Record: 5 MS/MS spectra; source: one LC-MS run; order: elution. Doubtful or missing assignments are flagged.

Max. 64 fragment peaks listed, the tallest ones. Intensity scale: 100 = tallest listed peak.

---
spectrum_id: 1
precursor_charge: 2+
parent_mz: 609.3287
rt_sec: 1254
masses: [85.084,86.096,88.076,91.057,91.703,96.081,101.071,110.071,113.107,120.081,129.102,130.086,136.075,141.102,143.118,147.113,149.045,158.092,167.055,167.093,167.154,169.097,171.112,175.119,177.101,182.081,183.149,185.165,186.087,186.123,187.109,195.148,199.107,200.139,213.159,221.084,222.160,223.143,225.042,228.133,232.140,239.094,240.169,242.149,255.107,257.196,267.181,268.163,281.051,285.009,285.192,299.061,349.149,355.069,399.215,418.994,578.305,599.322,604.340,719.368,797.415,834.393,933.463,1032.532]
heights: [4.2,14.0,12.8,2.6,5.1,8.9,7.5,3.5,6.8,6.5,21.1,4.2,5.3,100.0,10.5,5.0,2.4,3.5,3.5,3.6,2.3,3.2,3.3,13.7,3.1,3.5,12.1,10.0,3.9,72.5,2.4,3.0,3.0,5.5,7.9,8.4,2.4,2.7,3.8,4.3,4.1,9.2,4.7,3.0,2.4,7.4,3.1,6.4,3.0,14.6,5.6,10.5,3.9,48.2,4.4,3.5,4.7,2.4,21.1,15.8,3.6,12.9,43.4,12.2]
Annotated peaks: 175.12 y1 +R, 604.34 y5, 719.37 y6 +D, 834.39 y7 +D, 933.46 y8 +V, 1032.53 y9 +V, 186.12 b1 +(cam)-K, 285.19 b2 +V, 158.09 y1-NH3, 267.18 b2-H2O, 268.16 b2-NH3, 257.20 a2, 86.10 imm(L/I)
Best match: (cam)-KVVDDTNITR, probability 0.80 or K(cam)VVDDTNITR, probability 0.10
Same sequence; the site is what is uncertain.

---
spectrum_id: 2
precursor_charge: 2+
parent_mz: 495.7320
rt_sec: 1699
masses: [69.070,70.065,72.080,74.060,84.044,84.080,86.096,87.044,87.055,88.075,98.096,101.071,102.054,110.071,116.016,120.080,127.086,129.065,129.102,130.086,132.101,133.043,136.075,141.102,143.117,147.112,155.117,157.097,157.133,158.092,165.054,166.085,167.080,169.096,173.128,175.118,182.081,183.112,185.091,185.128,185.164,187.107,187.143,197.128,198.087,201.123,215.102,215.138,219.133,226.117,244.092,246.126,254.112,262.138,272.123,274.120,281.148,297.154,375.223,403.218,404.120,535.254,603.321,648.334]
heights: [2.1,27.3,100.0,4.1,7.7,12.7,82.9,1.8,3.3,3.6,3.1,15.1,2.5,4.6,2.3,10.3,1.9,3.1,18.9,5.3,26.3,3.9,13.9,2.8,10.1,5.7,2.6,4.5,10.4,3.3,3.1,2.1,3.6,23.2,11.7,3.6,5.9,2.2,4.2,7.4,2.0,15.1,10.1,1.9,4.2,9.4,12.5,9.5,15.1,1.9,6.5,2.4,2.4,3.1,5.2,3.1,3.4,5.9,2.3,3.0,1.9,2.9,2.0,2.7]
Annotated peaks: 132.10 y1 +L, 219.13 y2 +S, 403.22 y4 +PS, 185.13 b2 +IA, 201.12 y2-H2O, 157.13 a2, 254.11 internal PSS-H2O, 272.12 internal PSS, 70.07 imm(P), 84.04 imm(Q-NH3), 86.10 imm(L/I), 101.07 imm(Q), 133.04 imm(C(cam))
Best match: IADQC(cam)PSSL, probability 0.45

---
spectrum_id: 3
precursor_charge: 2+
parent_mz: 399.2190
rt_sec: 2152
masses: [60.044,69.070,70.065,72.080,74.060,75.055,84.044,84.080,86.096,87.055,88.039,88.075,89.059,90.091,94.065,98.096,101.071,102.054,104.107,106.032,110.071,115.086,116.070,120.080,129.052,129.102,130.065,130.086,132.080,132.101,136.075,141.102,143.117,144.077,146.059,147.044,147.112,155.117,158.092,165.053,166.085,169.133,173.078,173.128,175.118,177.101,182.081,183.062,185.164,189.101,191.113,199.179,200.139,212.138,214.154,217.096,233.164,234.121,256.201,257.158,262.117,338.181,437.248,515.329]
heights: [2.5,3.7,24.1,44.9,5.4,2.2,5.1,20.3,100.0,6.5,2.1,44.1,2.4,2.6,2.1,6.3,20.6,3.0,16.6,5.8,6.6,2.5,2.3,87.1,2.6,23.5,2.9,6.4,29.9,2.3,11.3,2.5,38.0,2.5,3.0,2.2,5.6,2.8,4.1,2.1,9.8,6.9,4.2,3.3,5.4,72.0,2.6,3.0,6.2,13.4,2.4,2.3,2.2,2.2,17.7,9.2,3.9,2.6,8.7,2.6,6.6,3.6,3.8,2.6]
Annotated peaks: none made
Best match: unknown

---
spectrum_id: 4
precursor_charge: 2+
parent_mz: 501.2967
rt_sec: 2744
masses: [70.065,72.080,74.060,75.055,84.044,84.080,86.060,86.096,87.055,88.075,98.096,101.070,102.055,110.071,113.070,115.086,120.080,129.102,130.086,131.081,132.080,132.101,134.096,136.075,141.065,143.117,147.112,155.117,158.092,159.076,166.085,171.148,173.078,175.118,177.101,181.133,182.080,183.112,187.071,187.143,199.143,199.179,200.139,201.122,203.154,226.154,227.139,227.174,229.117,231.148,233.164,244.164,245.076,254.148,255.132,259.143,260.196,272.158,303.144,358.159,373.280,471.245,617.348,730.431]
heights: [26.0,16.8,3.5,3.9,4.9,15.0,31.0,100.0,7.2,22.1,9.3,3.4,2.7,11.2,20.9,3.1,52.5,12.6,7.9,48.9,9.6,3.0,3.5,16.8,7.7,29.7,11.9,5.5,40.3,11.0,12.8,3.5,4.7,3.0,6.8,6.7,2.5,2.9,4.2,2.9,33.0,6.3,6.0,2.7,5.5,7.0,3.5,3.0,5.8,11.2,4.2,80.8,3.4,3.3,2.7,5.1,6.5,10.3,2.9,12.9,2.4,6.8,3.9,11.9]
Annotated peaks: 147.11 y1 +K, 260.20 y2 +L, 373.28 y3 +L, 617.35 y5 +DE, 730.43 y6 +L, 159.08 b1 +(cam)-T, 272.16 b2 +I, 129.10 y1-H2O, 130.09 y1-NH3, 254.15 b2-H2O, 131.08 a1, 244.16 a2, 358.16 internal LDE, 471.25 internal ILDE, 74.06 imm(T), 84.04 imm(E-H2O), 84.08 imm(K-NH3), 86.10 imm(L/I), 102.06 imm(E)
Best match: (cam)-TILDELLK, probability 0.55 or (cam)-TIIDELIK, probability 0.20
These differ only by I and L, which have the same mass.

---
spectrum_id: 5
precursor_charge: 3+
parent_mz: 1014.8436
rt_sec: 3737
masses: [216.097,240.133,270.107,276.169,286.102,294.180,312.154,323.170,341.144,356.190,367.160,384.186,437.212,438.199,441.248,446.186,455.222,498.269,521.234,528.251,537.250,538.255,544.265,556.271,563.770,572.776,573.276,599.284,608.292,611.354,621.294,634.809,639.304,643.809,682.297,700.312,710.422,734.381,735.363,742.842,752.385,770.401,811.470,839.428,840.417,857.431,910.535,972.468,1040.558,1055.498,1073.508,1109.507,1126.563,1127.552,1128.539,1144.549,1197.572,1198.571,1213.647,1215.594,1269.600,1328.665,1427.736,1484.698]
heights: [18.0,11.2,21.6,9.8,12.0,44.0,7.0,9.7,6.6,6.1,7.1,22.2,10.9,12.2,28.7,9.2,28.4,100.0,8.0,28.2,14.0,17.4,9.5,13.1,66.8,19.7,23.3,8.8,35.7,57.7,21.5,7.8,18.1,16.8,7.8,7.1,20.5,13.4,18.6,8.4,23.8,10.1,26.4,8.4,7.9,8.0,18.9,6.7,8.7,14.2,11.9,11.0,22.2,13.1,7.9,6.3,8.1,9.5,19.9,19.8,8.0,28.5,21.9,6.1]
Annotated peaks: 294.18 y2 +FK, 441.25 y3 +F, 498.27 y4 +G, 611.35 y5 +I, 710.42 y6 +V, 811.47 y7 +T, 910.54 y8 +V, 1213.65 y11 +SSE, 1328.67 y12 +D, 1427.74 y13 +V, 216.10 b2 +(cam)-TG, 384.19 b4 +PA, 455.22 b5 +A, 556.27 b6 +T, 770.40 b8 +TL, 857.43 b9 +S, 972.47 b10 +D, 1073.51 b11 +T, 1144.55 b12 +A, 1215.59 b13 +A, 276.17 y2-H2O, 1128.54 y22-NH3++, 437.21 b5-H2O, 538.26 b6-H2O, 639.30 b7-H2O, 752.39 b8-H2O, 839.43 b9-H2O, 1055.50 b11-H2O, 1197.57 b13-H2O, 356.19 a4, 240.13 internal PAA, 1198.57 b13-H2O 13C
Best match: (cam)-TGPAATTLSDTAAAESLVDSSEVTVIGFFK, probability 0.50

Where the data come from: The proteins were cleaved with trypsin. Precursors were fragmented using HCD.